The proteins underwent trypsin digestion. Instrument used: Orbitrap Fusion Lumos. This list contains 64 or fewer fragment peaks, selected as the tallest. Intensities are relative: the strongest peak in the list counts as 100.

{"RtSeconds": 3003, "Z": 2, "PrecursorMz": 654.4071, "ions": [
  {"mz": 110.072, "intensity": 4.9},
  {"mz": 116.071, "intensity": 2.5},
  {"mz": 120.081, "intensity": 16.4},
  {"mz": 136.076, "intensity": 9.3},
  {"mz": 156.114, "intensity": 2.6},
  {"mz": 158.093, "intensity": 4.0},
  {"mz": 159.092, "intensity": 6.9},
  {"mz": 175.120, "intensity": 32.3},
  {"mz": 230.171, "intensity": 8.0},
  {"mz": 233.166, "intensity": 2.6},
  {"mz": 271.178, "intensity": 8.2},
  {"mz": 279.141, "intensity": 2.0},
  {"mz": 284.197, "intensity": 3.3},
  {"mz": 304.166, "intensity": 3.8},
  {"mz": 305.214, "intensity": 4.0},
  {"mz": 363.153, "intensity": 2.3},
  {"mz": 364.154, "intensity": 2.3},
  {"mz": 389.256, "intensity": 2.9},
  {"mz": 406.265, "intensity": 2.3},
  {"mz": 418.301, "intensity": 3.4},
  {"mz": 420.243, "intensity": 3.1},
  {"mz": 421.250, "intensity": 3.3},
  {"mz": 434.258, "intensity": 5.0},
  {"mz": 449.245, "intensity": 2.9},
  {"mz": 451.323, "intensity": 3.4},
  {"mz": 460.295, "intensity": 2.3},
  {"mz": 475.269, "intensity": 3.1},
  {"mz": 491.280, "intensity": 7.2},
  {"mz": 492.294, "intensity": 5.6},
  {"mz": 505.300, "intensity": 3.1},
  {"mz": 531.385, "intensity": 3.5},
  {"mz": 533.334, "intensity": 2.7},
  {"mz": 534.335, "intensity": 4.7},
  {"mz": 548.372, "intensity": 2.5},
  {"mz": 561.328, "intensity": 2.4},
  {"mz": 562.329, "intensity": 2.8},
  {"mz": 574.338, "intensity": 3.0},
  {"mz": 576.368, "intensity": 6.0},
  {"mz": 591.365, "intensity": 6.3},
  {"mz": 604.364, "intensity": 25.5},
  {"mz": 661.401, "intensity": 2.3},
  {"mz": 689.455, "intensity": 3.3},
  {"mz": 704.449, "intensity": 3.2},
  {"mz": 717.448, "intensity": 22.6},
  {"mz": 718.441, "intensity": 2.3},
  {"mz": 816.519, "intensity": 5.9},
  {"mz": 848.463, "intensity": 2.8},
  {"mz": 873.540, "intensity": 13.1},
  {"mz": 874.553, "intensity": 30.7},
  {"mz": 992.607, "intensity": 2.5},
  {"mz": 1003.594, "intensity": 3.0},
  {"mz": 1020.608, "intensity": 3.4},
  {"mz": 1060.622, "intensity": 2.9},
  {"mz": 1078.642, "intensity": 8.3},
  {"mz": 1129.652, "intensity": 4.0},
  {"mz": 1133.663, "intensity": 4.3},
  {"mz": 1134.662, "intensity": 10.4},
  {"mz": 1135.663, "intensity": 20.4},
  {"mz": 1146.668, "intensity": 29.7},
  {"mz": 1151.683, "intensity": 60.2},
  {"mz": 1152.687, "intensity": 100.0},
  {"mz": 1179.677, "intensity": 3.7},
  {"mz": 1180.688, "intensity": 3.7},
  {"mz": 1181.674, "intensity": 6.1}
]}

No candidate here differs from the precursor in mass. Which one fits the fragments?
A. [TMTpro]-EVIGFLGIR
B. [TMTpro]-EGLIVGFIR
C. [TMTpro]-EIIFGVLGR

Result: B, [TMTpro]-EGLIVGFIR. Number of matched b and y ions: 5 for A, 12 for B and 3 for C.

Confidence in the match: 0.99
Identified fragments:
immonium F	120.081
y1-NH3	158.093
y1	175.120
y2-NH3	271.178
int. GLI	284.197
int. VGF	304.166
cleaved tag	305.214
a1	406.265
b1	434.258
y4-NH3	475.269
b2	491.280
y4	492.294
y5-NH3	574.338
a3	576.368
y5	591.365
b3	604.364
a4	689.455
y6	704.449
b4	717.448
b5	816.519
b6	873.540
y8	874.553
a7	992.607
b7	1020.608